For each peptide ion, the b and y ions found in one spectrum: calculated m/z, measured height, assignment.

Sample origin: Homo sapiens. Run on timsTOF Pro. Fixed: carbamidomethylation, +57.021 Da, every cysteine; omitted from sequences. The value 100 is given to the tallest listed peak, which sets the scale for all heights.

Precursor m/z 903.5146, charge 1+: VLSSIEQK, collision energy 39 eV
300.19/100 b3
404.21/81 y3
517.30/69 y4
629.35/94 b6
691.36/10 y6
757.41/97 b7
804.45/46 y7

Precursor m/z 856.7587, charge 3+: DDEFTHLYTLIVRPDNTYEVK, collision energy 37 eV
360.10/50 b3
507.17/68 b4
561.74/63 b9++
667.36/100 y11++
674.82/40 b11++
723.90/5 y12++
745.28/65 b6
753.38/23 y6
774.43/65 y13++
855.96/75 y14++
858.36/33 b7
868.40/57 y7
912.50/70 y15++
965.46/49 y8
981.03/48 y16++
1021.43/19 b8
1031.55/56 y17++
1097.53/35 b18++
1105.09/61 y18++
1121.56/11 y9
1162.05/34 b19++
1169.61/60 y19++
1211.58/58 b20++

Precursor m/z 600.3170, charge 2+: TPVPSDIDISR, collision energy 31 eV
262.15/14 y2
298.18/21 b3
375.24/21 y3
395.23/12 b4
490.26/11 y4
597.29/8 b6
603.35/22 y5
718.37/8 y6
805.41/10 y7
825.40/9 b8
902.46/100 y8
1001.53/15 y9
1098.58/6 y10

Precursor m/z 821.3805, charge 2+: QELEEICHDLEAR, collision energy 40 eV
371.19/97 b3
375.20/82 y3
488.28/100 y4
500.24/86 b4
603.31/34 y5
629.28/93 b5
740.37/73 y6
742.36/69 b6
900.40/90 y7
1013.48/76 y8
1142.53/43 y9
1271.57/70 y10
1384.65/70 y11
1396.60/54 b11

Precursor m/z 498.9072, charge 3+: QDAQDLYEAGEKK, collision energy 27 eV
461.27/82 y4
532.31/88 y5
558.22/96 b5
590.80/50 y10++
661.35/100 y6
671.30/67 b6
824.41/73 y7
834.36/50 b7
937.50/68 y8
1052.53/32 y9

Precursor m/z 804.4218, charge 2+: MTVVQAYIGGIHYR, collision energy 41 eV
332.16/39 b3
431.23/19 b4
475.24/40 y3
588.33/56 y4
630.33/19 b6
645.35/19 y5
702.37/49 y6
793.39/21 b7
815.45/62 y7
978.52/29 y8
1049.55/47 y9
1177.61/100 y10
1276.68/23 y11
1375.75/28 y12

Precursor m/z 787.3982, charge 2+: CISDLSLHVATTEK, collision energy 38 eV
274.12/31 b2
276.16/24 y2
361.15/17 b3
476.18/45 b4
478.25/22 y4
549.29/100 y5
589.27/28 b5
648.36/44 y6
676.30/34 b6
785.42/34 y7
789.38/31 b7
898.50/12 y8
926.44/28 b8
985.53/41 y9
1025.51/14 b9
1098.62/16 y10
1197.59/19 b11
1213.64/20 y11
1298.64/10 b12
1300.67/27 y12

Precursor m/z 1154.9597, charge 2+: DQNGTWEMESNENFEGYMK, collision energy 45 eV
358.14/100 b3
441.22/93 y3
516.20/74 b5
627.28/52 y5
702.28/34 b6
774.35/41 y6
831.33/67 b7
888.39/38 y7
962.37/49 b8
1131.48/35 y9
1347.55/17 y11
1607.64/19 y13

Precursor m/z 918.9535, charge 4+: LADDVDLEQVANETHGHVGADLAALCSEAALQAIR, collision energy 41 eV
288.20/40 y2
300.16/24 b3
359.24/53 y3
415.18/19 b4
487.30/52 y4
514.25/51 b5
559.78/68 y10++
600.38/15 y5
629.28/19 b6
651.85/3 y12++
671.42/100 y6
742.36/54 b7
742.46/43 y7
865.45/17 y17++
871.40/11 b8
871.50/24 y8
958.53/55 y9
972.46/49 b18++
999.46/29 b9
1036.49/9 b20++
1094.00/46 b21++
1098.53/25 b10
1118.56/23 y10
1150.54/29 b22++
1186.06/58 b23++
1221.58/30 b24++
1231.65/11 y11
1278.12/34 b25++
1288.14/24 y25++
1337.67/24 y26++
1466.17/45 b28++

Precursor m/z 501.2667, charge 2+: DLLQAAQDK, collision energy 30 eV
262.14/77 y2
342.20/70 b3
390.20/70 y3
461.24/100 y4
532.27/77 y5
660.33/64 y6
773.42/47 y7